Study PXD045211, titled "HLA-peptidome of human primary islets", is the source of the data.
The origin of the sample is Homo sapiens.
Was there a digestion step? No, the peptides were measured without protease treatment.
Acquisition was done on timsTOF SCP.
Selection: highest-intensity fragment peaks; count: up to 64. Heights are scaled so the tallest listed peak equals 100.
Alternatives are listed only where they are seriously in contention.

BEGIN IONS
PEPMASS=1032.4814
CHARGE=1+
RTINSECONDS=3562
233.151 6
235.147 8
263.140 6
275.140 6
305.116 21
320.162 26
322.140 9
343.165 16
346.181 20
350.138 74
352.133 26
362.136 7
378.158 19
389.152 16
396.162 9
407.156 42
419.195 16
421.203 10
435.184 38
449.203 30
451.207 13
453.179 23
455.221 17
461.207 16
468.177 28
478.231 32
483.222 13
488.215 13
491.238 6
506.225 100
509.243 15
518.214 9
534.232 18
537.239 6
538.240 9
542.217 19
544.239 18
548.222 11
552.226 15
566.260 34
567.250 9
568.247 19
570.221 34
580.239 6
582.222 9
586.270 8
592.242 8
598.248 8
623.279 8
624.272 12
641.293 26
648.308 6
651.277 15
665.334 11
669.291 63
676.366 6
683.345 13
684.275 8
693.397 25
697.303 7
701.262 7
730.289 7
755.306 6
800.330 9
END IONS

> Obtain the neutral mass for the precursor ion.
Take the m/z, subtract 1.00728, multiply what remains by 1, and you get 1031.474 Da.

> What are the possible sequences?
DAYVGYMTI
Assignment confidence: secure

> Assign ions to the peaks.
233.15 -> y(2), 320.16 -> YVG internal, 322.14 -> a(3), 346.18 -> y(3)-18, 350.14 -> b(3), 352.13 -> GYM internal, 396.16 -> YMT internal, 421.20 -> a(4), 449.20 -> b(4), 451.21 -> VGYM internal, 453.18 -> GYMT internal, 478.23 -> a(5), 483.22 -> YVGY internal, 488.22 -> b(5)-18, 506.23 -> b(5), 509.24 -> y(4)-18, 566.26 -> y(5)-18, 641.29 -> a(6), 651.28 -> b(6)-18, 665.33 -> y(6)-18, 669.29 -> b(6), 683.35 -> y(6), 800.33 -> b(7)